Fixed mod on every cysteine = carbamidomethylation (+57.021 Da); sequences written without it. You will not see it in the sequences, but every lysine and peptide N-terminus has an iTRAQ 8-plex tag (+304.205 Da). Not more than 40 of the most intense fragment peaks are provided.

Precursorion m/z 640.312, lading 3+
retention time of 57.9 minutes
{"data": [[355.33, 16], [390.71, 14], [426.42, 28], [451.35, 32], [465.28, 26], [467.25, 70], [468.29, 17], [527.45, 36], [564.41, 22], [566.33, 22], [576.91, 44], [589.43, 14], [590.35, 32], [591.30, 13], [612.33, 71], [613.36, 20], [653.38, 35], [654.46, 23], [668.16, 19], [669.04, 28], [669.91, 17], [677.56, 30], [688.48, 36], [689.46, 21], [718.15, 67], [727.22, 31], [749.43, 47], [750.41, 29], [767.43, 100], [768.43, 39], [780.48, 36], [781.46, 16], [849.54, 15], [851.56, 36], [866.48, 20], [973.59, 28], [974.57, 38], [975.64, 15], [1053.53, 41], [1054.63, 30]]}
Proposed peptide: CFPAASDVNSVYER
P(correct): 99%
Alternative assignments: none in contention
Modifications: only the fixed ones
Chemical formula: C76[13C]7H127N22[15N]O27S
Calculated mass: 1917.9198 Da
Intensity explained: 61%
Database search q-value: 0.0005
Protein: SH3 and multiple ankyrin repeat domains protein 2 (Shank2, Q9QX74)
Protein positions: 431-444
Matched peaks: y6 = 767.43 | b2 = 612.33 | y3 = 467.25 | b8^2 = 576.91 | b7 = 1053.53 | y6 M+1 = 768.43 | b5 = 851.56 | b4 = 780.48 | b7^2 = 527.45 | y5 = 653.38 | b11^2 = 727.22 | b10^2 = 677.56 | b7 M+1 = 1054.63 | b5^2 = 426.42 | b1 = 465.28 | y4 = 566.33 | b2 M+1 = 613.36 | y7 = 866.48 | y3 M+1 = 468.29 | b4 M+1 = 781.46 | b3^2 = 355.33 | b4^2 = 390.71

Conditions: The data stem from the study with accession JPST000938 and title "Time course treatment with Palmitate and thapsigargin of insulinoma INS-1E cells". Derived from Rattus rattus. Protease used: trypsin. Tandem mass spectra were obtained on LTQ Orbitrap Velos by means of CID fragmentation. Fragment m/z values are accurate only to about 0.5.